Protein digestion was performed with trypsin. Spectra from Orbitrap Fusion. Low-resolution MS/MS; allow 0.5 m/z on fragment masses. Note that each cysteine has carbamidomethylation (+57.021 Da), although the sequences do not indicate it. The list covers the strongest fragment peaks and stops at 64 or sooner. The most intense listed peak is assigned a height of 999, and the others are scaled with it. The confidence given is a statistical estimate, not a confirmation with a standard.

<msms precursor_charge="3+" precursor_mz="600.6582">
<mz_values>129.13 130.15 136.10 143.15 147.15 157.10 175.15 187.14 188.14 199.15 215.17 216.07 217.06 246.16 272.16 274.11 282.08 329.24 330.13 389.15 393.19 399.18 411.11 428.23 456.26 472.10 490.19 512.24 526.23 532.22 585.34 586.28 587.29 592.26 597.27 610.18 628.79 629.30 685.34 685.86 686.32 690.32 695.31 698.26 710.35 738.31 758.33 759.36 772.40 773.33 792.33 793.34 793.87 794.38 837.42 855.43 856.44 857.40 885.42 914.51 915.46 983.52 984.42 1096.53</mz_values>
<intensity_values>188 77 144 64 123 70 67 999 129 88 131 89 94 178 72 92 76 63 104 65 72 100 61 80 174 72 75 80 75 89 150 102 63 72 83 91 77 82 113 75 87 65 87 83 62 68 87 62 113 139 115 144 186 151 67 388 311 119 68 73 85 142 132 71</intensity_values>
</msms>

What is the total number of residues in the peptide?
A total of 15 residues.

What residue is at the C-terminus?
Lysine, K.

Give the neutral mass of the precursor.
Mass (neutral) 1798.953 Da, computed as (m/z − 1.00728) × 3.

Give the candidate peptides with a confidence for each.
TLTDLCLKPTTYFVK (99%)

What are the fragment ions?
{"a2": 187.14, "y7": 855.43, "y1-H2O": 129.13, "y13(2+)": 793.87, "y2": 246.16, "Y immonium": 136.10, "y8": 983.52, "b2": 215.17, "y1": 147.15, "y11(2+)": 685.34, "y6": 758.33, "b12-H2O(2+)": 695.31, "y10(2+)": 629.30, "y7(2+)": 428.23, "b5-H2O": 526.23, "y3": 393.19, "y9": 1096.53, "y7-H2O": 837.42, "y5(2+)": 329.24}

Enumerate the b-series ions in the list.
b2.

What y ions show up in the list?
y1, y2, y3, y5, y6, y7, y8, y9, y10, y11 and y13.